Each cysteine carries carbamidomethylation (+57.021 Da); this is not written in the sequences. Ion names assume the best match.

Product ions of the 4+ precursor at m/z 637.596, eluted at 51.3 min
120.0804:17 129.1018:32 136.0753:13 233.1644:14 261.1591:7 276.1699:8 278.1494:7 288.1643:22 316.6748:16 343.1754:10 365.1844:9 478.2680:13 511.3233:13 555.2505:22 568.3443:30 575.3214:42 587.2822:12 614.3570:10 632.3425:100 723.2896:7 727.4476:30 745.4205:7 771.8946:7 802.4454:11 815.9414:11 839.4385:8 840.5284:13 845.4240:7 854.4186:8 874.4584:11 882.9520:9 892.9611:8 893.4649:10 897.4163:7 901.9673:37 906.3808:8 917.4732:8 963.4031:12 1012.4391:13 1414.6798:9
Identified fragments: 632.3425 [y6], 575.3214 [y5], 901.9673 [b16²⁺], 129.1018 [y1-H2O], 727.4476 [b6], 568.3443 [y6-CH4SO], 288.1643 [y5²⁺], 120.0804 [immonium F], 316.6748 [y6²⁺], 233.1644 [a2], 840.5284 [b7], 511.3233 [y5-CH4SO], 478.2680 [y4], 815.9414 [b14²⁺], 802.4454 [y8], 893.4649 [b16-H2O²⁺ M+1], 365.1844 [y3], 854.4186 [y16²⁺], 917.4732 [y9], 892.9611 [b16-H2O²⁺], 276.1699 [FK internal], 745.4205 [y7], 261.1591 [b2]
Best candidate: LFKPQLISDKFSPEDGLGPLM[Oxidation]AK
Match probability: 99%
Modifications: oxidation on M21; Molecular formula: C117H187N27O34S; Calculated monoisotopic mass: 2546.3454 Da; Explained intensity: 73%; Bond coverage: 10 of 22; Protein: Actin-related protein 7 (ARP7, Q12406); Species: Saccharomyces cerevisiae; Precursor neutral mass: 2546.355 Da; Cleavage: one end was not made by the enzyme; Order not fixed by the main ion series: L1-F2, K3-L6, S8-E14, M21-K23

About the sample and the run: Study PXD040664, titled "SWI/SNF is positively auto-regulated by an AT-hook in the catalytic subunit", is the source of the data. Biological source: Saccharomyces cerevisiae. The study examines how the AT-hook in the catalytic subunit Snf2 regulates yeast SWI/SNF chromatin remodeling activity. Here, purified yeast SWI/SNF bound to nucleosomes was chemically crosslinked and analysed by crosslinking mass spectrometry to map contacts of the AT-hook with the SnAC and ATPase domains and with histones. Sample details: material: purified SWI/SNF complex bound to nucleosomes; treatment: BS3 crosslinking; dose: 115 uM BS3; time: 2 h crosslinking. Cleavage enzyme: trypsin. Instrument: LTQ Orbitrap Elite, HCD.